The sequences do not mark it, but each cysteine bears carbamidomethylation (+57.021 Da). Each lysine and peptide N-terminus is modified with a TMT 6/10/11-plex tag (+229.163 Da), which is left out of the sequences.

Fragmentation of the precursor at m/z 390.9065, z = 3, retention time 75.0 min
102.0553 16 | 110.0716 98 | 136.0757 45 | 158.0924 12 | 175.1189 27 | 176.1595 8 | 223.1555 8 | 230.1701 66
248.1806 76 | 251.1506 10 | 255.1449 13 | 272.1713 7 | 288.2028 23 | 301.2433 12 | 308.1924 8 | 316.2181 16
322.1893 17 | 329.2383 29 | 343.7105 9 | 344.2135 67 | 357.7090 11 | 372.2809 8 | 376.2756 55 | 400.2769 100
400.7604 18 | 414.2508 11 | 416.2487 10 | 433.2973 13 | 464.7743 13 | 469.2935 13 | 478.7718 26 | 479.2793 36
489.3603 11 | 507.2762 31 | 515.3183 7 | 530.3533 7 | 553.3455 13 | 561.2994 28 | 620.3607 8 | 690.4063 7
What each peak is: 175.1189 y1; 288.2028 y2; 561.2994 y5; 329.2383 b1; 400.2769 b2; 158.0924 y1-NH3; 301.2433 a1; 372.2809 a2; 102.0553 immonium E; 230.1701 whole tag
Possible peptides:
  VAPLGSELR (0.98)
Modifications: only the fixed ones
Elemental formula: C49[13C]4H92N13[15N]O15
Calculated mass: 1169.6971 Da
Neutral mass: 1169.698 Da

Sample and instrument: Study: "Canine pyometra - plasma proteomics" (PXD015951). Origin (species): Canis lupus familiaris. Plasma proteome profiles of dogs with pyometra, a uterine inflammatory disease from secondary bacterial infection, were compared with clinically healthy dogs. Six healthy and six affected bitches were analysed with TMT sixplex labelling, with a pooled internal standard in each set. Recorded for this sample: material: blood plasma. The digesting enzyme was trypsin. The experiment used Q Exactive Plus as its mass spectrometer.